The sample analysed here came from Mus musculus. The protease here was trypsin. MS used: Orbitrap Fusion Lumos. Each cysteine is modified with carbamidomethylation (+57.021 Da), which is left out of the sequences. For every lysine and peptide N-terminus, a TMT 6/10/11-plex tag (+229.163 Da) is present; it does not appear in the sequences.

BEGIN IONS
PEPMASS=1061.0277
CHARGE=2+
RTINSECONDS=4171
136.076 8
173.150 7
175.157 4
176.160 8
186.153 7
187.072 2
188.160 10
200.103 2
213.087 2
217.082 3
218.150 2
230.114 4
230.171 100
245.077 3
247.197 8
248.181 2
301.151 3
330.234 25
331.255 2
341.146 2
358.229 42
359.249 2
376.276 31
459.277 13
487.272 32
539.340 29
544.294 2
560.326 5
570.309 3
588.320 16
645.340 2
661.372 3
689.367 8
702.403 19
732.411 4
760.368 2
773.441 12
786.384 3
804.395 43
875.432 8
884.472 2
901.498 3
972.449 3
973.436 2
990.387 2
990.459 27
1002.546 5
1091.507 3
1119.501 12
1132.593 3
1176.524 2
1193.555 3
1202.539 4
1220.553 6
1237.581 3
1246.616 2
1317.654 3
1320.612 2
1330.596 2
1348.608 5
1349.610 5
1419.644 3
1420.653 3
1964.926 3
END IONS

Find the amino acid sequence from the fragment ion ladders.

Precursor neutral mass is 2120.041 Da (m/z 1061.0277, charge state 2+).

y ions in order from the C-terminus, measured from water plus a proton (19.018):
y1 376.276: +357.258 = K(+229.16)
y2 539.340: +163.064 = Y
y3 702.403: +163.063 = Y
y4 773.441: +71.038 = A
y5 901.498: +128.057 = Q
y6 1002.546: +101.048 = T
y8 1246.616: +244.070 = possibly D + E, or M(+15.99) + P (order not shown)
y9 1317.654: +71.038 = A
Step from the last y ion to MH+: 803.39 = a stretch that the mass alone does not identify

b ladder (N-terminus first), start = proton (1.007):
b1 358.229: +357.222 = Q with the terminal +229.16
b2 487.272: +129.043 = E
b3 588.320: +101.048 = T
b4 689.367: +101.047 = T
b5 804.395: +115.028 = D
b6 875.432: +71.037 = A
b7 990.459: +115.027 = D
b8 1119.501: +129.042 = E
b9 1220.553: +101.052 = T
b10 1348.608: +128.055 = Q
b11 1419.644: +71.036 = A
Last b ion to MH+ minus water: 683.39 = a stretch that the mass alone does not identify

Matched to QETTDADETQAYYK, 2120.032 Da calc.

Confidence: 0.99
Peak assignments:
136.076 immonium Y
187.072 internal DA
200.103 internal QA
217.082 internal TD
230.114 internal TQ
230.171 intact tag
245.077 internal DE
301.151 internal TQA
330.234 a1
358.229 b1
359.249 y1-NH3
376.276 y1
459.277 a2
487.272 b2
539.340 y2
560.326 a3
570.309 b3-H2O
588.320 b3
661.372 a4
689.367 b4
702.403 y3
773.441 y4
786.384 b5-H2O
804.395 b5
875.432 b6
884.472 y5-NH3
901.498 y5
972.449 b7-H2O
973.436 b7-NH3
990.459 b7
1002.546 y6
1091.507 a8
1119.501 b8
1202.539 b9-H2O
1220.553 b9
1246.616 y8
1317.654 y9
1320.612 a10
1330.596 b10-H2O
1348.608 b10
1349.610 b10 isotope
1419.644 b11
1420.653 b11 isotope